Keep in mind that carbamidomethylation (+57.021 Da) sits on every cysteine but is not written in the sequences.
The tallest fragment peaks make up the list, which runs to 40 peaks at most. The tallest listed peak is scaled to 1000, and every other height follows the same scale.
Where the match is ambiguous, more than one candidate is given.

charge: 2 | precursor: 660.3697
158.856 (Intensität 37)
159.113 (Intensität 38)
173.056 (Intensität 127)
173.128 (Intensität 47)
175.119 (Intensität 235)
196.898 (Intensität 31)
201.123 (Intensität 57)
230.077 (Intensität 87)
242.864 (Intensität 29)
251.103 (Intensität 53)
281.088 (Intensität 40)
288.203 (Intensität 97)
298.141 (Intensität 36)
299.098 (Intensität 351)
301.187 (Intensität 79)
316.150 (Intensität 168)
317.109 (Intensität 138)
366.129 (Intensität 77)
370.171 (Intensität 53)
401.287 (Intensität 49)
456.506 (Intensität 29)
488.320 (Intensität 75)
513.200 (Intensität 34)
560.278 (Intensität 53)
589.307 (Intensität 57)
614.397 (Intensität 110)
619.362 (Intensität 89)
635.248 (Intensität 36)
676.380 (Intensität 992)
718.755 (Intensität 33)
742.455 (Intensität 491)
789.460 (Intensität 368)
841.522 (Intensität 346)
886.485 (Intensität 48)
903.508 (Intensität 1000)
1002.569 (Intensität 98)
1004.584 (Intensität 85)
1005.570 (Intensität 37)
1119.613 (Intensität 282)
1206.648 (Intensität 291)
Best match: ISDYVQNVILR [near certain]
Chemical formula: C59H98N16O18
Calculated monoisotopic mass: 1318.7245 Da
Intensity explained: 37%
Cleavages seen: 9 of 10
Protein match: Germline survival defective-1 (gls-1, Q8I4M5)
Organism: Caenorhabditis elegans
Observed mass: 1318.725 Da
Order not shown by the fragments: N7-V8
Fragment assignments: 175.119 is y1, 288.203 is y2, 401.287 is y3, 614.397 is y5, 742.455 is y6, 841.522 is y7, 1004.584 is y8, 1119.613 is y9, 1206.648 is y10, 201.123 is b2, 316.150 is b3, 298.141 is b3-H2O, 173.128 is a2, 366.129 is int SDY

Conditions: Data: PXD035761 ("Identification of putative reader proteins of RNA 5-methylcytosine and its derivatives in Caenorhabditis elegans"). In terms of species, the sample is from Caenorhabditis elegans. Experimental condition: material: whole worm lysate, RNA bait pulldown; time: gravid adult; medium: NGM plates with E. coli HB101. Peptides were produced with trypsin as the protease. Measured on Q Exactive. These are deconvoluted peaks, so an ion of higher charge, the precursor included, can appear at its 1+ m/z.